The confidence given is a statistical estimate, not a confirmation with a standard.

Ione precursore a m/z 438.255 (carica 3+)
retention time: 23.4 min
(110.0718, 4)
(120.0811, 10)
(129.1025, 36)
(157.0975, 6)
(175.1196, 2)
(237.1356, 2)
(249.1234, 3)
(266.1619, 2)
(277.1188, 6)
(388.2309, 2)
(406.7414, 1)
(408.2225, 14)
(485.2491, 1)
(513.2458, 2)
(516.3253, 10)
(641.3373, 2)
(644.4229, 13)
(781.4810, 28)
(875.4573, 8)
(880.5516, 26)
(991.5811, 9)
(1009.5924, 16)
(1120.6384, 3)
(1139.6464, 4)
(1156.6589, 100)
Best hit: GVFEVHKKNVR
Chance of being right: 99%
Calculated monoisotopic mass: 1311.7412 Da | Cleavages seen: 8 of 10 | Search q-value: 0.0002 | Protein match: Gamma-interferon-inducible protein 16 (IFI16, Q16666) | Taxon: Homo sapiens | Stretches of unproven order: G1-V2, N9-V10
What each peak is:
(110.0718, 4) <imm(H)>
(120.0811, 10) <imm(F)>
(129.1025, 36) <a2>
(157.0975, 6) <b2>
(175.1196, 2) <y1>
(237.1356, 2) <int(VH)>
(249.1234, 3) <int(FE-CO)>
(266.1619, 2) <int(HK)>
(277.1188, 6) <int(FE)>
(388.2309, 2) <y3>
(406.7414, 1) <unassigned>
(408.2225, 14) <unassigned>
(485.2491, 1) <unassigned>
(513.2458, 2) <int(FEVH)>
(516.3253, 10) <y4>
(641.3373, 2) <unassigned>
(644.4229, 13) <y5>
(781.4810, 28) <y6>
(875.4573, 8) <unassigned>
(880.5516, 26) <y7>
(991.5811, 9) <y8-H2O>
(1009.5924, 16) <y8>
(1120.6384, 3) <b10-H2O>
(1139.6464, 4) <y9-NH3>
(1156.6589, 100) <y9>

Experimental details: Sample from Homo sapiens. No protease digestion was performed before the peptides were measured. Measurements were performed with orbitrap as the instrument.